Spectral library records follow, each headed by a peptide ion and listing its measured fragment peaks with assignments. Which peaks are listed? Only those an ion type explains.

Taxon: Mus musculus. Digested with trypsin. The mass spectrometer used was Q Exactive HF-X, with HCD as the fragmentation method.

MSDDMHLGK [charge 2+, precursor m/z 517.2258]
104.053: 100.0 <Imm-M>
129.102: 34.8 <y1-H2O>
86.097: 31.4 <Imm-L/I>
110.072: 27.6 <Imm-H>
902.403: 25.9 <y8>
147.113: 24.0 <y1>
191.085: 22.0 <a2>
84.081: 18.7 <Imm-K-NH3>
204.134: 14.6 <y2>
317.219: 9.7 <y3>
219.080: 9.4 <b2>
815.369: 9.3 <y7>
454.279: 7.8 <y4>
585.322: 7.6 <y5>
499.160: 5.6 <int. DDMH>
Probability: 99%

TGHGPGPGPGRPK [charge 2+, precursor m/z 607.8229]
919.513: 100.0 <y10>
110.072: 95.7 <Imm-H>
862.491: 85.7 <y9>
296.136: 80.9 <b3>
129.103: 74.4 <y1-H2O>
528.789: 73.6 <y11^2>
353.158: 68.0 <b4>
598.818: 48.9 <precursor-H2O^2>
195.088: 31.3 <int. GH>
708.420: 25.1 <y7>
278.125: 22.5 <b3-H2O>
244.166: 20.6 <y2>
84.082: 18.7 <Imm-K-NH3>
460.259: 17.5 <y10^2>
130.087: 16.2 <y1-NH3>
765.443: 11.7 <y8>
325.162: 10.8 <a4>
971.478: 10.0 <b11>
486.245: 9.9 <b11^2>
477.235: 7.8 <b11-H2O^2>
Probability: 99%